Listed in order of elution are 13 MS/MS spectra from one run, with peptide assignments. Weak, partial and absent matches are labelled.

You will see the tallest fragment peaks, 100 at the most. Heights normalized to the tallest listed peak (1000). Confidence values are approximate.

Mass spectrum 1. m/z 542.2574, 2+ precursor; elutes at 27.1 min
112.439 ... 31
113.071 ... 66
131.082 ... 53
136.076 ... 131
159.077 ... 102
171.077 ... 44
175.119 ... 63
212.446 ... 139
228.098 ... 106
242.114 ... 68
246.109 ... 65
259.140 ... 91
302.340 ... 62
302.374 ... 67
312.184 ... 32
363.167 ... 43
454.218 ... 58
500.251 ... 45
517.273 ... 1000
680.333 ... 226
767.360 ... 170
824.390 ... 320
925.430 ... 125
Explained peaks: 131.082 [a2+], 136.076 [Y immonium], 159.077 [b2+], 175.119 [y1+], 228.098 [int(STG-H2O)], 242.114 [b3-H2O+], 246.109 [int(STG)], 259.140 [y5++], 454.218 [y9-H2O++], 500.251 [y5-NH3+], 517.273 [y5+], 680.333 [y6+], 824.390 [y8+], 925.430 [y9+]
Candidate: ASTGSYPGSTR
Probability correct: 99%
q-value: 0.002
From protein: Large ribosomal subunit protein bL31m (MRPL36, P36531)
Precursor neutral mass: 1082.500 Da
Cleavage: one end was not made by the enzyme
Order not shown by the fragments: A1-S2, G4-S5, P7-T10

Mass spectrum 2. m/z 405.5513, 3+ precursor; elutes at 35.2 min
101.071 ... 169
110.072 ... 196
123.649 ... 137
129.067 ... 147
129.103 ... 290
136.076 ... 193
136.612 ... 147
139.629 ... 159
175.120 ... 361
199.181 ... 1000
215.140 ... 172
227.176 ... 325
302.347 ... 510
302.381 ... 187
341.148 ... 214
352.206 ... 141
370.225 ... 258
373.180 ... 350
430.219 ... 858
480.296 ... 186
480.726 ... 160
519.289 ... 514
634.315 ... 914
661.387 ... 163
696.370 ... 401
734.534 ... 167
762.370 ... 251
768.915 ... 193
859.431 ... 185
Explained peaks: 101.071 [Q immonium], 175.120 [y1+], 199.181 [a2+], 227.176 [b2+], 341.148 [int(PQN(deam))], 373.180 [y6-NH3++], 430.219 [y7++], 519.289 [y4+], 634.315 [y5+], 762.370 [y6+], 859.431 [y7+]
Candidate: LLEPQN(deam)DKTR
Probability correct: 99%
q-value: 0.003
From protein: Small ribosomal subunit protein bS1m (MRP51, Q02950)
Precursor neutral mass: 1213.632 Da
Order not shown by the fragments: D7-T9

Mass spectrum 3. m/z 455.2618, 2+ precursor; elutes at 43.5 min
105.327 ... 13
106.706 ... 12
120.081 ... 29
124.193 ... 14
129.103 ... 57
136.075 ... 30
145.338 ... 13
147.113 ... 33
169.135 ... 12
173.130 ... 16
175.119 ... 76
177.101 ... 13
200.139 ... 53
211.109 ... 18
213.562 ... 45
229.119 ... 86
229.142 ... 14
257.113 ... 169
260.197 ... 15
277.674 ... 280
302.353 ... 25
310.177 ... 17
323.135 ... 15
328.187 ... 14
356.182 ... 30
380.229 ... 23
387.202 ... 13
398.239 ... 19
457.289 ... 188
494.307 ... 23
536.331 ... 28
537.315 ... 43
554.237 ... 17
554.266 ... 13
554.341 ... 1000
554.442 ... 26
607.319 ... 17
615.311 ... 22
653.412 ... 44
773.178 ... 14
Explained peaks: 175.119 [y1+], 229.119 [a2+], 257.113 [b2+], 277.674 [y5++], 328.187 [a3+], 356.182 [b3+], 380.229 [int(PPGK)], 457.289 [y4+], 537.315 [y5-NH3+], 554.341 [y5+], 653.412 [y6+]
Candidate: (fo)-DIVPPGKR
Probability correct: 85%
Lower-ranked matches: something else - 15%
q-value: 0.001
From protein: Mitochondrial import receptor subunit TOM22 (TOM22, P49334)
Precursor neutral mass: 908.509 Da
Order not shown by the fragments: D1-I2, P5-K7

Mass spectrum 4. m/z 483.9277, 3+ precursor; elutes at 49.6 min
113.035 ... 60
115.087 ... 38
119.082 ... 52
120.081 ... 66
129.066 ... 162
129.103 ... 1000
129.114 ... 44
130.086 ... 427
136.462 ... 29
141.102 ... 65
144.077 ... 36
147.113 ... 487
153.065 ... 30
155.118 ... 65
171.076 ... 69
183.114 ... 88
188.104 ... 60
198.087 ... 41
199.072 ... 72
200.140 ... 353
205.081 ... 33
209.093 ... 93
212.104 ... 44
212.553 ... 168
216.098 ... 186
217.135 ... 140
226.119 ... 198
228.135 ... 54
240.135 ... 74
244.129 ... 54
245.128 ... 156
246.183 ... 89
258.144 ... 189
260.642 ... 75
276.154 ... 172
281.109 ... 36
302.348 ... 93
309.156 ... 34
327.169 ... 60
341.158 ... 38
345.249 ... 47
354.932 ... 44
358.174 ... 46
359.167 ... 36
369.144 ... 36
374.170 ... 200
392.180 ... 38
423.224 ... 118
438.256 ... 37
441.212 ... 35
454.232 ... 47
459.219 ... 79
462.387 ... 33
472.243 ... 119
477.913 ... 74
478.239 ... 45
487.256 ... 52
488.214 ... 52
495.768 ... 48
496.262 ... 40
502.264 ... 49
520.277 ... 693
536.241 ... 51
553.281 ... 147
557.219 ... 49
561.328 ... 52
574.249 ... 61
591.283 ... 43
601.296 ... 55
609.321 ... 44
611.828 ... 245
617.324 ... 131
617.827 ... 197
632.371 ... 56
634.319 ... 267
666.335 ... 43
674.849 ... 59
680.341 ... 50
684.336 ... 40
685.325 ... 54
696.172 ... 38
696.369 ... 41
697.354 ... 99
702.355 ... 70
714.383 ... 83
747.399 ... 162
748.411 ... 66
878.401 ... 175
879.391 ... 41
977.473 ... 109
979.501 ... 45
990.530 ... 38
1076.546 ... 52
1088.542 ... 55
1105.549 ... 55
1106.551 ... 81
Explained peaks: 129.103 [y1-H2O+], 129.114 [R immonium], 130.086 [y1-NH3+], 147.113 [y1+], 200.140 [a2+], 228.135 [b2+], 246.183 [y2+], 276.154 [b5-NH3++], 345.249 [y3+], 454.232 [b4-NH3+], 553.281 [b10++], 561.328 [y5+], 611.828 [y11++], 632.371 [y6+], 702.355 [y7-NH3+], 979.501 [y9+], 1105.549 [b10+]
Candidate: NISRPYSATDVVK
Probability correct: 99%
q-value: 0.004
From protein: Mitochondrial 2-methylisocitrate lyase ICL2 (ICL2, Q12031)
Precursor neutral mass: 1448.761 Da
Order not shown by the fragments: N1-I2, S3-R4, P5-S7, T9-D10

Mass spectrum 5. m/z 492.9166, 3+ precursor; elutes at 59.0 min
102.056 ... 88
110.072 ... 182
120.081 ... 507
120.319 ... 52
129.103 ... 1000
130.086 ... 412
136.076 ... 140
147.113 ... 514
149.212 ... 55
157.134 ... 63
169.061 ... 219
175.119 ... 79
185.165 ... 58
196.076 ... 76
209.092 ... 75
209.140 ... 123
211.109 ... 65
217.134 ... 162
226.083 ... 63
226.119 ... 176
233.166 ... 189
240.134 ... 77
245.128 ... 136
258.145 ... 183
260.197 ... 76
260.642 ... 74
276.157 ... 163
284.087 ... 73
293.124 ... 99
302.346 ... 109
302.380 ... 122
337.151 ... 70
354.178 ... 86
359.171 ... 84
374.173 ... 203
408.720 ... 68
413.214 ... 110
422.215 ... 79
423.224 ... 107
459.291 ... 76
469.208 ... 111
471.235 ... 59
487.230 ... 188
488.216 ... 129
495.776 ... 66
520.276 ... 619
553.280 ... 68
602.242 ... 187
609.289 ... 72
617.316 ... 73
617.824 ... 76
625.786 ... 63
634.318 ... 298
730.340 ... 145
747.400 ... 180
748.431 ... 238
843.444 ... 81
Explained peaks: 102.056 [a1+], 120.081 [F immonium], 129.103 [y1-H2O+], 130.086 [y1-NH3+], 147.113 [y1+], 217.134 [int(PF-CO)], 226.083 [b2-H2O+], 245.128 [int(PF)], 258.145 [y2-H2O+], 260.642 [y4++], 276.157 [y2+], 354.178 [b3-H2O+], 359.171 [int(NPF)], 374.173 [int(PFE)], 413.214 [b7-H2O++], 422.215 [b7++], 423.224 [y3+], 469.208 [b4-H2O+], 488.216 [int(NPFE)], 520.276 [y4+], 553.280 [y9++], 602.242 [b5+], 634.318 [y5+], 730.340 [b6+], 747.400 [y6+]
Candidate: (fo)-TNKDDKLNPFEK
Probability correct: 90%
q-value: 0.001
From protein: Citrate/oxoglutarate carrier protein (YHM2, Q04013)
Precursor neutral mass: 1475.728 Da
Order not shown by the fragments: T1-K3

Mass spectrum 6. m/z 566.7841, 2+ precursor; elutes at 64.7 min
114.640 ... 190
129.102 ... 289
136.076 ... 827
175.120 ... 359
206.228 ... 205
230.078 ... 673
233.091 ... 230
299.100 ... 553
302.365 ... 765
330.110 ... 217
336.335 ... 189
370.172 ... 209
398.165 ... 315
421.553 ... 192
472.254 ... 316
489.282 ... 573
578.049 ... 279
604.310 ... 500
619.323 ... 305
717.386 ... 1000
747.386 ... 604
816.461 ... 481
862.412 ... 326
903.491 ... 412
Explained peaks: 175.120 [y1+], 230.078 [b2+], 299.100 [b3-H2O+], 398.165 [b4-H2O+], 472.254 [y4-NH3+], 489.282 [y4+], 604.310 [y5+], 717.386 [y6+], 816.461 [y7+], 903.491 [y8+]
Candidate: NDSVLDNLSR
Probability correct: 99%
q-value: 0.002
From protein: Mitochondrial distribution and morphology protein 38 (MDM38, Q08179)
Precursor neutral mass: 1131.554 Da
Order not shown by the fragments: N1-D2, N7-S9

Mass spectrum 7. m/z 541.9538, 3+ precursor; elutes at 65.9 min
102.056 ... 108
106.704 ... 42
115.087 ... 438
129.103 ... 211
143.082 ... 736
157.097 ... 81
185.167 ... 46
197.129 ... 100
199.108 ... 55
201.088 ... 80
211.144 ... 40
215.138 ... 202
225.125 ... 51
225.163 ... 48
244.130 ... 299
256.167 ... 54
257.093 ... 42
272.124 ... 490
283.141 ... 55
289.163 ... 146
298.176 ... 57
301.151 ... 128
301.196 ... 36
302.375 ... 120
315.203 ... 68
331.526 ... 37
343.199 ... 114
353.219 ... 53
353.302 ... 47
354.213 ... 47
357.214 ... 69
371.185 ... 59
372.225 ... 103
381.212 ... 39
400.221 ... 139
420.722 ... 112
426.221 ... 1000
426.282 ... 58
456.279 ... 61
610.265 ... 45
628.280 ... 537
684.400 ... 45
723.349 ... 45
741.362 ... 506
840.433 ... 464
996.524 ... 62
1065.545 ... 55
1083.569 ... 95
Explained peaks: 102.056 [E immonium], 115.087 [a2+], 129.103 [int(GV-CO)], 143.082 [b2+], 157.097 [int(GV)], 201.088 [int(AE)], 244.130 [a3+], 256.167 [int(GVV)], 272.124 [b3+], 289.163 [y3+], 301.151 [int(GVSG)], 343.199 [int(VSGV)], 357.214 [int(IGVS)], 371.185 [y7++], 420.722 [y8++], 426.221 [y4+], 610.265 [y6-H2O+], 628.280 [y6+], 723.349 [y7-H2O+], 741.362 [y7+], 840.433 [y8+], 996.524 [y10+], 1065.545 [y11-H2O+]
Candidate: AAEIGVSGVVLSN(deam)HGGR
Probability correct: 98%
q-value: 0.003
From protein: L-lactate dehydrogenase (cytochrome) (CYB2, P00175)
Precursor neutral mass: 1622.840 Da
Order not shown by the fragments: I4-S7, G8-V9, S12-N13, G15-R17

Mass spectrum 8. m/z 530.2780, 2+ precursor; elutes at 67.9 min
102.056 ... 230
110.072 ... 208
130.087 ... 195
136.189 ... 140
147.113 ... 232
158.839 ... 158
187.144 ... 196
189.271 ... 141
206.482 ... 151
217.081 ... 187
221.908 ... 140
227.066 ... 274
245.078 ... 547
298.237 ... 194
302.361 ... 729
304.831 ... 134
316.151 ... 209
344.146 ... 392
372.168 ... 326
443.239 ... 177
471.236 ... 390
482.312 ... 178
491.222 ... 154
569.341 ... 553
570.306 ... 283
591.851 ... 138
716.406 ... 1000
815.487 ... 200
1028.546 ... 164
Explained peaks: 102.056 [E immonium], 110.072 [H immonium], 130.087 [y1-NH3+], 147.113 [y1+], 217.081 [a2+], 227.066 [b2-H2O+], 245.078 [b2+], 316.151 [a3+], 344.146 [b3+], 372.168 [int(FSH)], 471.236 [int(VFSH)], 482.312 [y4+], 491.222 [b4+], 569.341 [y5+], 716.406 [y6+], 815.487 [y7+]
Candidate: (fo)-SEVFSHVVK
Probability correct: 85%
Lower-ranked matches: something else - 15%
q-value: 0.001
From protein: Alcohol dehydrogenase 3, mitochondrial (ADH3, P07246)
Precursor neutral mass: 1058.541 Da
Order not shown by the fragments: S1-E2, H6-V8

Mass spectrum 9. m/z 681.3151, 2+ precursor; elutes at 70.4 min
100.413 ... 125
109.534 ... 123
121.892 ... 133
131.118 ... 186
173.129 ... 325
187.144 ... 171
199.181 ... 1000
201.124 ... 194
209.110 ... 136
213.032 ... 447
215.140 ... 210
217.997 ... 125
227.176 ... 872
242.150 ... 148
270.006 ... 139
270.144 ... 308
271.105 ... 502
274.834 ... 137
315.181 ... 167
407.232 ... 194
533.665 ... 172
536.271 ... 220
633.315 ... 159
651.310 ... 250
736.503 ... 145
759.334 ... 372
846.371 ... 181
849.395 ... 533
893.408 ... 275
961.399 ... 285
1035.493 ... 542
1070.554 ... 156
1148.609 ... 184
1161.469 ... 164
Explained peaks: 173.129 [a2+], 201.124 [b2+], 270.144 [b3-H2O+], 271.105 [y2+], 759.334 [y6+], 846.371 [y7+], 961.399 [y8+]
Candidate: LSSLDSPDYLHD
Probability correct: 90%
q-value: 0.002
From protein: D-lactate dehydrogenase [cytochrome] 1, mitochondrial (DLD1, P32891)
Precursor neutral mass: 1360.616 Da
Cleavage: one end was not made by the enzyme
Order not shown by the fragments: L1-S2, S3-L4, P7-L10, H11-D12

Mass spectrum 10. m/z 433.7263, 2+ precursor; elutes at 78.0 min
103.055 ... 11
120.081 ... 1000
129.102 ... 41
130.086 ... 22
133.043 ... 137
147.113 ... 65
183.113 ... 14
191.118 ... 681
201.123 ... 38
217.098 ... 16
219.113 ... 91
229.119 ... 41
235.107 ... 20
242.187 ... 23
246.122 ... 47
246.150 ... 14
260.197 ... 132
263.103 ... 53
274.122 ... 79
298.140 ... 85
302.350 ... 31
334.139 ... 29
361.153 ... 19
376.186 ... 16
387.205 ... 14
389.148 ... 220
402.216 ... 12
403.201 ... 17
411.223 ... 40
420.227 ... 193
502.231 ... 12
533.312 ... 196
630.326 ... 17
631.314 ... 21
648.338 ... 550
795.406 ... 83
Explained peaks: 120.081 [F immonium], 129.102 [y1-H2O+], 130.086 [y1-NH3+], 133.043 [C(cam) immonium], 147.113 [y1+], 191.118 [a2+], 201.123 [int(DL-CO)], 219.113 [b2+], 229.119 [int(DL)], 235.107 [int(FD-CO)], 242.187 [y2-H2O+], 260.197 [y2+], 263.103 [int(FD)], 274.122 [int(LC(cam))], 334.139 [b3+], 376.186 [int(FDL)], 387.205 [int(LC(cam)L)], 389.148 [int(DLC(cam))], 402.216 [y3-H2O+], 403.201 [y3-NH3+], 420.227 [y3+], 502.231 [int(DLC(cam)L)], 533.312 [y4+], 630.326 [y5-H2O+], 631.314 [y5-NH3+], 648.338 [y5+], 795.406 [y6+]
Candidate: AFDLC(cam)LK
Probability correct: 99%
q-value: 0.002
From protein: Non-selective voltage-gated ion channel 1 (POR1, P04840)
Precursor neutral mass: 865.438 Da
Cleavage: one end was not made by the enzyme
Order not shown by the fragments: none

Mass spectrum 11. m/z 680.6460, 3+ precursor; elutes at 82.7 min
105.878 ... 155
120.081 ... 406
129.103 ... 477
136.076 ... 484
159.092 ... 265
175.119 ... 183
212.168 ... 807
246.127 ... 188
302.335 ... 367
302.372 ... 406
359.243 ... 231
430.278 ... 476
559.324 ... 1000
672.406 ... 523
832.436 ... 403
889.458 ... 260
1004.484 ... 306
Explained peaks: 120.081 [F immonium], 136.076 [Y immonium], 175.119 [y1+], 359.243 [y3+], 430.278 [y4+], 559.324 [y5+], 672.406 [y6+], 832.436 [y7+], 889.458 [y8+], 1004.484 [y9+]
Candidate: TKEGYYM(ox)FN(deam)GC(cam)IEAAIR
Probability correct: 90%
From protein: Mitochondrial 2-methylisocitrate lyase ICL2 (ICL2, Q12031)
Precursor neutral mass: 2038.916 Da
Order not shown by the fragments: T1-F8, A15-I16

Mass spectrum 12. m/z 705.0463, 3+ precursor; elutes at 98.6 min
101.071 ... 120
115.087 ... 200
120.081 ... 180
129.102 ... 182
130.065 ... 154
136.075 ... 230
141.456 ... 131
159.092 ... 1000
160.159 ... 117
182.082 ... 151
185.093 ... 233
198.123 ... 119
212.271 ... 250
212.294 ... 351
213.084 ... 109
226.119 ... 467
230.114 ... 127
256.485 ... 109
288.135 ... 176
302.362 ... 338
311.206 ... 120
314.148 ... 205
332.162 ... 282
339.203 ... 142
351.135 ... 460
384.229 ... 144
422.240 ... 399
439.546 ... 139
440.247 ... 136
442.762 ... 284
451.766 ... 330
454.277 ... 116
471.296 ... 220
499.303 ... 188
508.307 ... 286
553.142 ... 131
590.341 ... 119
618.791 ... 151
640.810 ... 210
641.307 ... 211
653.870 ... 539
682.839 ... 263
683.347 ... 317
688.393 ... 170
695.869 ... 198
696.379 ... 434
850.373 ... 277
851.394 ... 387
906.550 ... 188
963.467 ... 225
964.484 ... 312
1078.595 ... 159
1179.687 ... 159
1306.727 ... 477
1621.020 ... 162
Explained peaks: 101.071 [Q immonium], 136.075 [Y immonium], 159.092 [W immonium], 182.082 [y1+], 339.203 [int(PQL)], 442.762 [b8-H2O++], 451.766 [b8++], 454.277 [b4+], 499.303 [b9-H2O++], 508.307 [b9++], 653.870 [b11++], 688.393 [b6+], 1306.727 [b11+]
Candidate: RPISPHLTIYQPQLTWY
Probability correct: 90%
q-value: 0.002
From protein: Succinate dehydrogenase [ubiquinone] cytochrome b subunit, mitochondrial (SDH3, P33421)
Precursor neutral mass: 2112.117 Da
Cleavage: one end was not made by the enzyme
Order not shown by the fragments: R1-S4, P5-H6, L7-T8, Y10-Q11, P12-W16

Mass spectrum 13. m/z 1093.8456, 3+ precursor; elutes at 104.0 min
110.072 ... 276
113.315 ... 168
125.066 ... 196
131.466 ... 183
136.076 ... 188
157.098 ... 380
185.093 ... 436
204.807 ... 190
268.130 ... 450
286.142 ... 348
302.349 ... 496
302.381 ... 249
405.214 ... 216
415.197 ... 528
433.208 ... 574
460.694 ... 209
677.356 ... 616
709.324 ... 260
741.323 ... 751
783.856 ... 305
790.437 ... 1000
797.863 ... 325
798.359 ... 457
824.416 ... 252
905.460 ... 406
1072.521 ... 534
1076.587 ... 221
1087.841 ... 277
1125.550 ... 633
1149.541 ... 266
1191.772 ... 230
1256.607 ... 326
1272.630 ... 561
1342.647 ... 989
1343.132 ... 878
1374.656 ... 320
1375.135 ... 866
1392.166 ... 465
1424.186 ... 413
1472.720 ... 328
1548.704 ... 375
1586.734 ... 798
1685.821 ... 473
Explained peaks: 110.072 [H immonium], 136.076 [Y immonium], 157.098 [a2+], 185.093 [b2+], 268.130 [b3-H2O+], 286.142 [b3+], 405.214 [a4+], 415.197 [b4-H2O+], 433.208 [b4+], 677.356 [y7+], 741.323 [b14++], 790.437 [y8+], 797.863 [b15++], 798.359 [b15++ M+1], 905.460 [y9+], 1072.521 [y21++], 1087.841 [parent-H2O+++], 1125.550 [y11+], 1272.630 [y12+], 1374.656 [y27++], 1392.166 [y28-CH4SO++], 1424.186 [y28++], 1472.720 [y14+], 1586.734 [y16+], 1685.821 [y17+]
Candidate: SPTFVGDLTM(ox)AHEGIVGGAEFGYDISAGSISR with a sodium ion in place of a proton (+21.982 Da) (unlocalised)
Probability correct: 40%
Lower-ranked matches: something else - 60%
Precursor neutral mass: 3278.515 Da

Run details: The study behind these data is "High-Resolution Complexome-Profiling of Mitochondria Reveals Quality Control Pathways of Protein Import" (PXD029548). The sample derives from Saccharomyces cerevisiae. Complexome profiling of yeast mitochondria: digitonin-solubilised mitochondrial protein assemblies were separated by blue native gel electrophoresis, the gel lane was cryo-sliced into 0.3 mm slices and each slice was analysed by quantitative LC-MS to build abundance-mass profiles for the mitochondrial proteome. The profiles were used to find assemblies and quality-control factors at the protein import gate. Sample details: material: isolated mitochondria; extract: digitonin-solubilised protein complexes, blue native gel slice; fraction: gel slice 113. The digesting enzyme was trypsin. The spectra were recorded on Orbitrap Exploris 480.